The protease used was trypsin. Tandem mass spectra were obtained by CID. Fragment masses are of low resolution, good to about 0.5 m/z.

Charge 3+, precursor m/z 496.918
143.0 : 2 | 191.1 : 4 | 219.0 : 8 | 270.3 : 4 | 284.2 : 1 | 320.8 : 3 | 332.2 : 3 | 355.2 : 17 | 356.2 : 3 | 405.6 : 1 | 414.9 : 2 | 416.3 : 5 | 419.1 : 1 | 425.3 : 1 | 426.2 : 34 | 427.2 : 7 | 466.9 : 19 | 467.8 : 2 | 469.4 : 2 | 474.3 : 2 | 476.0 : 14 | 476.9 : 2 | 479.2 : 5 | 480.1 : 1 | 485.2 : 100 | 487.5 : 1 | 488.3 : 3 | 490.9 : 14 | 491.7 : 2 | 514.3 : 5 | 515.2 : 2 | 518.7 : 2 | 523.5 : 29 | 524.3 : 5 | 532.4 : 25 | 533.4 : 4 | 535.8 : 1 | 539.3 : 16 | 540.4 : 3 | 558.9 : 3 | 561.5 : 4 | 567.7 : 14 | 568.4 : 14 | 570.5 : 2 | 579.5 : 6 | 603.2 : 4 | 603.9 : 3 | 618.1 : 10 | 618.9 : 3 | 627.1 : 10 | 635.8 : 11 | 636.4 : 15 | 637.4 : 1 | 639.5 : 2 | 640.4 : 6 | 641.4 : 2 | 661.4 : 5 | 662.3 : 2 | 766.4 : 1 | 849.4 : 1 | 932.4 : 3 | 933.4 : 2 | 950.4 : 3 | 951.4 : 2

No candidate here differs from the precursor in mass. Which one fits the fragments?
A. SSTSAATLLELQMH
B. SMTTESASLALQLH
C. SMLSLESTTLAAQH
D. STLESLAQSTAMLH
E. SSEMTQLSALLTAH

Choose C, SMLSLESTTLAAQH. Matched b and y ions by option: 1 for A, 4 for B, 20 for C, 1 for D and 2 for E.

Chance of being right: 99%
Marked peaks:
y3 355.2
y4 426.2
y5 539.3
y5(2+) 270.3
y6 640.4
y6(2+) 320.8
y8(2+) 414.9
y9(2+) 479.2
y11(2+) 579.5
y12(2+) 635.8
b2 219.0
b3 332.2
b6 661.4
b8 849.4
b9 950.4
b9(2+) 476.0
b11(2+) 567.7
b12(2+) 603.2
y12-H2O(2+) 627.1
b5-H2O 514.3
b8-H2O(2+) 416.3
b9-H2O 932.4
b9-H2O(2+) 466.9
b10-H2O(2+) 523.5
b11-H2O(2+) 558.9
a2 191.1
b10(2+) or b5 532.4
precursor-H2O(3+) 490.9
y3+i 356.2
y4+i 427.2
b5-H2O+i 515.2
y5+i 540.4
y6+i 641.4
b6+i 662.3
b9+i 951.4